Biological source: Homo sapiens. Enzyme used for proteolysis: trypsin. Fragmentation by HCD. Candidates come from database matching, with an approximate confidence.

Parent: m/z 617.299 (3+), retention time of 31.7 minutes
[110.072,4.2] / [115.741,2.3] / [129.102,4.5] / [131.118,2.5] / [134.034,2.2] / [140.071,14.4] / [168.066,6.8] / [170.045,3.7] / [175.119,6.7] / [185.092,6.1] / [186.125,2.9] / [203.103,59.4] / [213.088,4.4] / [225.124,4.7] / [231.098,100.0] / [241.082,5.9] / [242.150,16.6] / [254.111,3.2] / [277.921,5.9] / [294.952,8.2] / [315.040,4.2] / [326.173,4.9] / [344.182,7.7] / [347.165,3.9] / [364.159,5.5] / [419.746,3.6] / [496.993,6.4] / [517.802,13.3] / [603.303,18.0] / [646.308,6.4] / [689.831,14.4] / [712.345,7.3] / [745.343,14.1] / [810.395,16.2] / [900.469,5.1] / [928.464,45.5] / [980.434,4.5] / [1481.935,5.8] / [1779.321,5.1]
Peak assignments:
175.12: y1+ +R
603.30: y4+ +QHY
928.46: y7+ +PLD
646.31: y10++ +PEH
689.83: y11++ +S
810.40: y13++ +LQ
231.10: b2+ +TE
344.18: b3+ +L
745.34: y12-NH3++
213.09: b2-H2O+
326.17: b3-H2O+
203.10: a2+
185.09: int. SP
242.15: int. LQ
364.16: int. PEH
110.07: imm. H
First choice: TELQSPEHPLDQHYR
P(correct): 99%
Other possibilities: none
Modified residues: none | Chemical formula: C80H120N24O27 | Calculated monoisotopic mass: 1848.8755 Da | Matched intensity: 72% | Cleavages seen: 7 of 14 | Source protein: Poly [ADP-ribose] polymerase 2 (PARP2, Q9UGN5) | Measured neutral mass: 1848.875 Da | Order not shown by the fragments: T1-E2, P6-H8, P9-D11, Q12-Y14